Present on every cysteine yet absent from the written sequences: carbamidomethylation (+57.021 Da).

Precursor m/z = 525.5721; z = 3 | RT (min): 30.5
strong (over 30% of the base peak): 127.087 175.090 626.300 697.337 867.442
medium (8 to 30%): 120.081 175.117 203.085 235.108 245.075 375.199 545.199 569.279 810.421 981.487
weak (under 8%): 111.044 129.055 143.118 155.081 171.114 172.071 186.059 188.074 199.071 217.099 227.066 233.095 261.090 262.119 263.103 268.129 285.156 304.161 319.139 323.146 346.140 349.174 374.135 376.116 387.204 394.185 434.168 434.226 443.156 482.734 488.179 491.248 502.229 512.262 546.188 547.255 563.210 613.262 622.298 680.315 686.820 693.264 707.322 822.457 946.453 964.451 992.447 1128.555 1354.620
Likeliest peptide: AMEDFNGLAGGHAER (prob. 0.99)
Molecular formula: C65H99N21O23S
Theoretical neutral mass: 1573.6943 Da
Error: +0.1 ppm
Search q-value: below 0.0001
Protein match: PH domain-containing protein (SMACR_06313, A0A8S9A2Y7)
Protein positions: 234-248
Protein's organism: Sordaria macrospora
Precursor neutral mass: 1573.694 Da
Peak identities: 120.081: imm. F, 143.118: int GL-28, 171.114: int GL, 172.071: int NG, 175.090: a2, 175.117: y1, 203.085: b2, 227.066: int ED-18, 233.095: int ME-28, 235.108: int DF-28, 245.075: int ED, 261.090: int ME, 262.119: int FN, 263.103: int DF, 285.156: int NGL, 304.161: y2, 319.139: int FNG, 323.146: int AGGH, 349.174: y7^2+, 375.199: y3, 376.116: int MED, 434.168: int DFNG, 434.226: y9^2+, 482.734: y10-17^2+, 491.248: y10^2+, 512.262: y4, 569.279: y5, 622.298: y12^2+, 626.300: y6, 680.315: y7-17, 686.820: y13^2+, 697.337: y7, 810.421: y8, 867.442: y9, 964.451: y10-17, 981.487: y10, 1128.555: y11, 1354.620: y13-18

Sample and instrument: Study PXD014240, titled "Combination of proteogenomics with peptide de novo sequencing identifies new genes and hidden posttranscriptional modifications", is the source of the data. Taxonomy: Sordaria macrospora. The sample: strain: R19027 (wild type); genotype: wild type; genome: PRJNA391581; material: mycelium; time: 7 days; medium: BMM liquid medium; method: trypsin digestion, pH 8. Peptides were produced with trypsin as the protease.